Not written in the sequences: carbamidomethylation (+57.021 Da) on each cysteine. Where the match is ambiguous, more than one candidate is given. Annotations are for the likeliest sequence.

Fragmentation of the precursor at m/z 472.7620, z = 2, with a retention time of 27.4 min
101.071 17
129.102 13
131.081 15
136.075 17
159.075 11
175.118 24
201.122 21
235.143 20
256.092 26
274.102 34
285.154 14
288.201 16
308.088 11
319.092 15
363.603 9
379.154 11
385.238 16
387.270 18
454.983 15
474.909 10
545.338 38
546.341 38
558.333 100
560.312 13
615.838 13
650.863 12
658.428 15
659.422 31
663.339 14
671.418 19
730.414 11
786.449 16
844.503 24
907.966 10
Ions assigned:
175.12: y1
288.20: y2
387.27: y3
558.33: y5
671.42: y6
786.45: y7
159.08: b2
274.10: b3
256.09: b3-H2O
131.08: a2
285.15: int. IGN
Best candidate: ASDIGNVLR, probability 99%
Molecular formula: C39H69N13O14
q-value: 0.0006
Source protein: Xanthine/uracil permease (MSMEI_1255, I7G3I6)
Location: 287-295
Species: Mycolicibacterium smegmatis
Observed mass: 943.509 Da
Residues the ladder does not order: A1-S2, G5-N6

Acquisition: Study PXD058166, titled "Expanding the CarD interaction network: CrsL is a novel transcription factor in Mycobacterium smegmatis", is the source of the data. The sample was obtained from Mycolicibacterium smegmatis. Anti-FLAG M2 resin immunoprecipitation from lysates, elution with 3x FLAG peptide, tryptic digestion; nanoLC on Acclaim PepMap100 50 cm column coupled to Orbitrap Fusion Lumos, label-free. Conditions of this sample: material: cells; genotype: wild type (untagged); time: stationary phase (24 h); medium: Middlebrook 7H9 with 0.2% glycerol and 0.05% Tween 80; extract: anti-FLAG immunoprecipitation eluate. Digestion enzyme: trypsin. Instrument and fragmentation method: Orbitrap Fusion Lumos, HCD.